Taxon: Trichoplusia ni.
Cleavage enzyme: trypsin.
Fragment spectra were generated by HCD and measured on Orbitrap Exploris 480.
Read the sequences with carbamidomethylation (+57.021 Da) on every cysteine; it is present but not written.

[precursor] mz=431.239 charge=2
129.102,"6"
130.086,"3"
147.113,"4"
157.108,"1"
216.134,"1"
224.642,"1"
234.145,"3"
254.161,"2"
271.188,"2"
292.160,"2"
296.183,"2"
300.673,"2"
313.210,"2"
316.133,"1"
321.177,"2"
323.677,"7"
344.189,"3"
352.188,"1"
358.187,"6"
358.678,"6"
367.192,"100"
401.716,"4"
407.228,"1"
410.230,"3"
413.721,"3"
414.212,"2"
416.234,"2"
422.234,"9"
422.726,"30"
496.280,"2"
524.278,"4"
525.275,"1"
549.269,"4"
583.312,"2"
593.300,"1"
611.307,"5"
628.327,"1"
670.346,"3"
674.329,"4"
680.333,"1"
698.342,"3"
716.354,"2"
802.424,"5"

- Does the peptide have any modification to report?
  None to report.

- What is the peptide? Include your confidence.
  RRPMSSK, 0.99

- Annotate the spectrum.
  422.726  precursor-NH3²⁺
422.234  precursor-H2O²⁺
129.102  y1-H2O
358.187  b6²⁺
611.307  b5-NH3
147.113  y1
549.269  y5
524.278  b4-NH3
234.145  y2
698.342  b6-NH3
130.086  y1-NH3
321.177  y3
296.183  b2-NH3
313.210  b2
316.133  internal PMS
216.134  y2-H2O

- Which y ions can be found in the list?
  y1, y2, y3 and y5.

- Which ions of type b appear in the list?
  b2 and b6.